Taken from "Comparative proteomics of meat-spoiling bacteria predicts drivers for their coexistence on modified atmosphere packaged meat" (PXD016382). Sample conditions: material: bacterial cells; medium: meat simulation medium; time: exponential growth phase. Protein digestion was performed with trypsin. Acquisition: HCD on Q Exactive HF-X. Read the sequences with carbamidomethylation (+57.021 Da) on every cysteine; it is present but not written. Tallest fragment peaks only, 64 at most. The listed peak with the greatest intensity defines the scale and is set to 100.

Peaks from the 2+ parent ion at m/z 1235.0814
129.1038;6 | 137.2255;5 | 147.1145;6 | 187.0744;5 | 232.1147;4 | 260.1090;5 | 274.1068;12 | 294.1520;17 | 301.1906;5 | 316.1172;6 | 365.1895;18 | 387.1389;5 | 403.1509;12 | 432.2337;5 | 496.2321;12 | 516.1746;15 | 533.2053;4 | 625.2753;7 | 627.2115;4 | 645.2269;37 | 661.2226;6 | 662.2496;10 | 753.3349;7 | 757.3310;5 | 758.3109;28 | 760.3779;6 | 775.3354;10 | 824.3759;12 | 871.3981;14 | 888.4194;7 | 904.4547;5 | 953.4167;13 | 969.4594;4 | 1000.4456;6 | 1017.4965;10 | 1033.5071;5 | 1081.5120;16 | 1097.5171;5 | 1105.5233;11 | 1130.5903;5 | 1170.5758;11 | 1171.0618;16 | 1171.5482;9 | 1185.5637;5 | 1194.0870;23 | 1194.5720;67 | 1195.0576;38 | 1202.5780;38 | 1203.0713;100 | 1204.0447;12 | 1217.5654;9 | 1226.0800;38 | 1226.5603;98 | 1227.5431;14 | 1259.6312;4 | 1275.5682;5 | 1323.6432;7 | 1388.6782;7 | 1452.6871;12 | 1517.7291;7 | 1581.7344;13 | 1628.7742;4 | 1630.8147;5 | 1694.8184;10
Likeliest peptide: QMSGEEILEEEIKEAQEMAM(+15.99)K, 99%
Chemical formula: C101H169N25O40S3
Monoisotopic mass: 2468.1121 Da
Mass error: +14.6 ppm
Share of listed intensity explained: 66%
Observed mass: 2468.148 Da
Residues whose order the peaks leave open: Q1-M2, S3-G4
Marked peaks: {"y1-H2O": 129.10, "y1": 147.11, "internal-GE": 187.07, "a2": 232.11, "b2": 260.11, "internal-SGE": 274.11, "y2": 294.15, "y3-CH4SO": 301.19, "internal-GEE": 316.12, "y3": 365.19, "b4-NH3": 387.14, "internal-SGEE": 403.15, "y4-CH4SO": 432.23, "y4": 496.23, "b5": 533.21, "y5": 625.28, "b6-NH3": 645.23, "b6": 662.25, "y6": 753.33, "b7-H2O": 757.33, "b7-NH3": 758.31, "y7-CH4SO": 760.38, "b7": 775.34, "y7": 824.38, "b8-NH3": 871.40, "b8": 888.42, "y15²⁺": 904.45, "y8": 953.42, "b9-NH3": 1000.45, "y17²⁺": 1033.51, "y9": 1081.51, "y19²⁺": 1105.52, "parent-CH4SO²⁺": 1203.07, "parent-H2O²⁺": 1226.08, "parent-NH3²⁺": 1226.56, "b11": 1275.57, "y11": 1323.64, "y12": 1452.69, "y13-CH4SO": 1517.73, "y13": 1581.73, "y14-CH4SO": 1630.81, "y14": 1694.82}